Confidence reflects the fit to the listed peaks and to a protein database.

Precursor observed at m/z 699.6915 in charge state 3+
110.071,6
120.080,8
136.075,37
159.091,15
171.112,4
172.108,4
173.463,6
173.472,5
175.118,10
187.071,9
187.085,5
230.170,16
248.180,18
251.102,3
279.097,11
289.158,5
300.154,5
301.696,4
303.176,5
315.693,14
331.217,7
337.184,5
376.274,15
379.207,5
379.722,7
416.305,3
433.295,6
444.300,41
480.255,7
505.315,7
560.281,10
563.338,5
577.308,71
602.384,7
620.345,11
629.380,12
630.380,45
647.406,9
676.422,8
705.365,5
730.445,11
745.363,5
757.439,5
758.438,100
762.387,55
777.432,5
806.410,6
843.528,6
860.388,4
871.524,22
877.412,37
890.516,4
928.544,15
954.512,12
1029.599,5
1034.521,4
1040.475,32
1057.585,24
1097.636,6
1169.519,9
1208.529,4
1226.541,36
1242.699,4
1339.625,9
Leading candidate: [+229.1629]-TLWQIGEYDGQPTGFR 99%
PTMs: a TMT 6/10/11-plex tag on the N-terminus; Formula: C93[13C]4H142N23[15N]O28; Precursor error: -0.2 ppm; Intensity explained: 77%; Protein match: Rhamnogalacturonate lyase (CTHT_0046480, G0S9N0); Residues: 372-387; Species: Chaetomium thermophilum; Observed mass: 2096.053 Da; Residues whose order the peaks leave open: G14-F15
Assignments:
- 120.08: Imm-F
- 136.08: Imm-Y
- 159.09: Imm-W
- 171.11: int. IG
- 175.12: y1
- 187.07: int. GE
- 230.17: intact tag
- 251.10: int. YD-CO
- 279.10: int. YD
- 289.16: y5²⁺
- 300.15: int. IGE
- 331.22: b1
- 379.21: y3
- 416.31: a2
- 444.30: b2
- 480.26: y4
- 560.28: y5-NH3
- 577.31: y5
- 602.38: a3
- 630.38: b3
- 705.37: y6
- 730.45: a4
- 745.36: y7-NH3
- 758.44: b4
- 762.39: y7
- 843.53: a5
- 860.39: y8-NH3
- 871.52: b5
- 877.41: y8
- 928.54: b6
- 1040.48: y9
- 1057.59: b7
- 1169.52: y10
- 1208.53: y11-H2O
- 1226.54: y11
- 1339.63: y12

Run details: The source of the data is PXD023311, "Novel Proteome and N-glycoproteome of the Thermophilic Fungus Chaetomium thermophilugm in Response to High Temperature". Origin (species): Thermochaetoides thermophila. Experimental condition: strain: CGMCC 3.17990; material: mycelium; medium: CCM medium; time: 3 days growth; temperature: 30, 50 and 55 °C mixed in one TMT set; fraction: 8. Digestion: trypsin. The instrument was Q Exactive Plus, and the fragmentation method was HCD.